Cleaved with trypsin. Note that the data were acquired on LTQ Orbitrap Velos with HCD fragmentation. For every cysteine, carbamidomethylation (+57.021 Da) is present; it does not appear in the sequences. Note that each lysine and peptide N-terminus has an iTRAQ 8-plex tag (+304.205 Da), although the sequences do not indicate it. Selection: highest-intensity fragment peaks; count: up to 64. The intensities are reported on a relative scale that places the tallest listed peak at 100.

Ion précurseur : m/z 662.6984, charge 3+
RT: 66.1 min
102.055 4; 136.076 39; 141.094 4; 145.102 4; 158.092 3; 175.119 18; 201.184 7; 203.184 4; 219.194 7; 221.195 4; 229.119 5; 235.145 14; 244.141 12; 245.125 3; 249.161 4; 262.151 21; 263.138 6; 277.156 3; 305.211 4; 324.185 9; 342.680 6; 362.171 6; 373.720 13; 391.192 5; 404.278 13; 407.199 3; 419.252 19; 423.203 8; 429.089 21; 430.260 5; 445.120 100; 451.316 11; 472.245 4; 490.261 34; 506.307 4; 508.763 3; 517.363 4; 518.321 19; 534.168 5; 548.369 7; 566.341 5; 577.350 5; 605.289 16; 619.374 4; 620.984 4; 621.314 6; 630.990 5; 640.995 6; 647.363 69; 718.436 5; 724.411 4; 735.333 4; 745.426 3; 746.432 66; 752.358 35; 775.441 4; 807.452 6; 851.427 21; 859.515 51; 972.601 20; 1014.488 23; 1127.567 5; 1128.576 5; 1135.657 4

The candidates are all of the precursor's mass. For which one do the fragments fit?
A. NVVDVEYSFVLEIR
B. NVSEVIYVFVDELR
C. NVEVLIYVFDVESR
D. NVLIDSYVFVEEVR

It's C: NVEVLIYVFDVESR. Matching b and y ions: 3 for A, 3 for B, 16 for C and 5 for D.

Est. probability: 99%
Matched peaks:
102.055 → immonium E
136.076 → immonium Y
158.092 → y1-NH3
175.119 → y1
229.119 → internal VE
235.145 → internal YV-CO
244.141 → y2-H2O
245.125 → y2-NH3
249.161 → internal IY-CO
262.151 → y2
263.138 → internal YV
277.156 → internal IY
305.211 → whole tag
362.171 → internal VFD
391.192 → y3
419.252 → b1
472.245 → y4-H2O
490.261 → y4
518.321 → b2
605.289 → y5
619.374 → a3
647.363 → b3
718.436 → a4
735.333 → y6-NH3
746.432 → b4
752.358 → y6
851.427 → y7
859.515 → b5
972.601 → b6
1014.488 → y8
1127.567 → y9
1128.576 → y9 13C
1135.657 → b7